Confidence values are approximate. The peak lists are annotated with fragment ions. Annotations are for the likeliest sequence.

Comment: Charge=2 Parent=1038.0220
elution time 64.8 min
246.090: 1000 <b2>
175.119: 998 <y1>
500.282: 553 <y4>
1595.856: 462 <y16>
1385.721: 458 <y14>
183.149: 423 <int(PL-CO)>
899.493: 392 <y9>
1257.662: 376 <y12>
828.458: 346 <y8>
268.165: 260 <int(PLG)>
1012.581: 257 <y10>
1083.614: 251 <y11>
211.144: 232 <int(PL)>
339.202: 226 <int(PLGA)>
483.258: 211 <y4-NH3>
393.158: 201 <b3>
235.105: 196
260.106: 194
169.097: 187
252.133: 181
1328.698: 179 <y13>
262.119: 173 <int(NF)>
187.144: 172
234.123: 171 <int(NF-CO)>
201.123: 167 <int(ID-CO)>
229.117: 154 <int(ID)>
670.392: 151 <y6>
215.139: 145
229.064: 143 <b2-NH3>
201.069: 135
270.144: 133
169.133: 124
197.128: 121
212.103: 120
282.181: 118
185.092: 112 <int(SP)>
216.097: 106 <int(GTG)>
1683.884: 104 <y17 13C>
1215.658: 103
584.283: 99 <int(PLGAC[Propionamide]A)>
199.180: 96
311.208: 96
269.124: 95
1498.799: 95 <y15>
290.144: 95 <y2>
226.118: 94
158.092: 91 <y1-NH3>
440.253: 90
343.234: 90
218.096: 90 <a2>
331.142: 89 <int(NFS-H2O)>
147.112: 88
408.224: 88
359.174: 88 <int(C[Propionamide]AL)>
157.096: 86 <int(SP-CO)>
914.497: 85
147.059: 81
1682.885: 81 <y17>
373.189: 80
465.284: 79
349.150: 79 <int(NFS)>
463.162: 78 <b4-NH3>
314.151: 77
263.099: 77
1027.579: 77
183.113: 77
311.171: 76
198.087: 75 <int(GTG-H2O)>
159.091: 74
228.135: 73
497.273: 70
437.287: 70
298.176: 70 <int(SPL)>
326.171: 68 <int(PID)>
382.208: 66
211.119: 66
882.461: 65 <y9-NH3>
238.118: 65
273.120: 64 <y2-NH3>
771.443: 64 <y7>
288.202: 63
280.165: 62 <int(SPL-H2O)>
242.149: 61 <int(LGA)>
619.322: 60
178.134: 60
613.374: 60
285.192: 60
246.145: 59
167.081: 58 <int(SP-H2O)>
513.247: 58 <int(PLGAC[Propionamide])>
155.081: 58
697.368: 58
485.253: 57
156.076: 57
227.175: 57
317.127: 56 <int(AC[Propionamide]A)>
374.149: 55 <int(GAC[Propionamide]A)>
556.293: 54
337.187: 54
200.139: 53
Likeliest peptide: MNFSPLGAC[Propionamide]ALAGTGLPIDR
Match confidence: 0.90
Also possible: -
Formula: C90H147N25O27S2
Precursor mass error: -2.2 ppm
Cleavages seen: 16 of 19
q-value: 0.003
Neutral mass: 2074.029 Da

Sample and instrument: Protein digestion was performed with trypsin. MS2 fragmentation method: HCD.